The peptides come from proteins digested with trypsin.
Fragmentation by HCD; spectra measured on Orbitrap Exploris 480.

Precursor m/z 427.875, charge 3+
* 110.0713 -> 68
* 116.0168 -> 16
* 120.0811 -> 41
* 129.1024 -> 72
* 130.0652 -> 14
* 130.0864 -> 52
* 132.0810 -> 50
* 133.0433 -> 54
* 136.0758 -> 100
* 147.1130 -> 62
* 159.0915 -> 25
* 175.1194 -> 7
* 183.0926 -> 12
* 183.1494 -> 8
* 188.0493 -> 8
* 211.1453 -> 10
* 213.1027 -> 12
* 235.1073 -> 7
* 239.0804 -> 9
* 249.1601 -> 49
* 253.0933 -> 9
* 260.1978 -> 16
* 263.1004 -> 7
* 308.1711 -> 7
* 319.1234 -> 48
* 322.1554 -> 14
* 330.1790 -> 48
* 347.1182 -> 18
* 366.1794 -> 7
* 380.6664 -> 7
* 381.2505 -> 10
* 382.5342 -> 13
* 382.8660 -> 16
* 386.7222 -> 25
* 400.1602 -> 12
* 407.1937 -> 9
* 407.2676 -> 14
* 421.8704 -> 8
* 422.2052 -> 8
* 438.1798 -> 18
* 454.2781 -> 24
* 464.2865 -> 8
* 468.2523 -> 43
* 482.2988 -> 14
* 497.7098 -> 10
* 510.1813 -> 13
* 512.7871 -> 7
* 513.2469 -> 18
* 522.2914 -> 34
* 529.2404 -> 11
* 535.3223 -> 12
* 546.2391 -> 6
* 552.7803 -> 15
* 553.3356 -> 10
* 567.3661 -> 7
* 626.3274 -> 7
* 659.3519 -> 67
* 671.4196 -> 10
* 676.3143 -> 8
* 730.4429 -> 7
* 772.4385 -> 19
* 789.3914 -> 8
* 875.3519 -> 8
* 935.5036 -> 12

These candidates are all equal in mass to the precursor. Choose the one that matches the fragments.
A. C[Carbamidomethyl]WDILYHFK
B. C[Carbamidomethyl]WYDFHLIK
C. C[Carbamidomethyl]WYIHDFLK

Best fit: C
Matches among the b and y ions: 4 for A, 8 for B and 15 for C.

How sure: very strong, 99%
Matched peaks: imm(Y) (136.08), y1-H2O (129.10), imm(H) (110.07), y5 (659.35), y1 (147.11), a1 (133.04), y1-NH3 (130.09), a2 (319.12), y5++ (330.18), y7++ (468.25), imm(F) (120.08), y4 (522.29), imm(W) (159.09), y6++ (386.72), y6 (772.44), b2 (347.12), internal IHDF (513.25), b6++ (438.18), y2 (260.20), y8-NH3++ (552.78), y3 (407.27), b3 (510.18), internal HDF (400.16), y7 (935.50), internal YIHD (529.24), internal HD (253.09), p-H2O+++ isotope (422.21), p-H2O+++ (421.87), b6 (875.35), b5++ (380.67), internal IHD (366.18)